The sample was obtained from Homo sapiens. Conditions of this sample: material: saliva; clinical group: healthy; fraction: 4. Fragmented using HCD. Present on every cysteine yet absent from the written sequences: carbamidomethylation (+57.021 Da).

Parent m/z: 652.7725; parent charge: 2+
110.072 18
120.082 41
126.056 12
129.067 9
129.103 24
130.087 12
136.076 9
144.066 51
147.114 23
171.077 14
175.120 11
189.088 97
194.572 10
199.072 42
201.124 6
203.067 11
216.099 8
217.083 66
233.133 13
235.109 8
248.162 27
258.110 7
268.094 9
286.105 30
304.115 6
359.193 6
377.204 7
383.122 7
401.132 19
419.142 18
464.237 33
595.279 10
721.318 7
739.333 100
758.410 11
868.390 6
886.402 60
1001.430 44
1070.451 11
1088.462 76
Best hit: DTSDFSGMSETK (0.99)
PTMs: none
Molecular formula: C52H81N13O24S
Precursor mass error: +5.1 ppm
Bonds covered: 9 of 11
Taxon: Homo sapiens
Measured neutral mass: 1303.530 Da
Stretches of unproven order: D1-T2, S6-G7
Marked peaks: 120.082 (imm F); 129.103 (y1-H2O); 130.087 (y1-NH3); 147.114 (y1); 189.088 (a2); 199.072 (b2-H2O); 203.067 (int(SD)); 217.083 (b2); 235.109 (int(FS)); 248.162 (y2); 286.105 (b3-H2O); 304.115 (b3); 359.193 (y3-H2O); 377.204 (y3); 401.132 (b4-H2O); 419.142 (b4); 464.237 (y4); 595.279 (y5); 721.318 (y7-H2O); 739.333 (y7); 868.390 (y8-H2O); 886.402 (y8); 1001.430 (y9); 1070.451 (y10-H2O); 1088.462 (y10)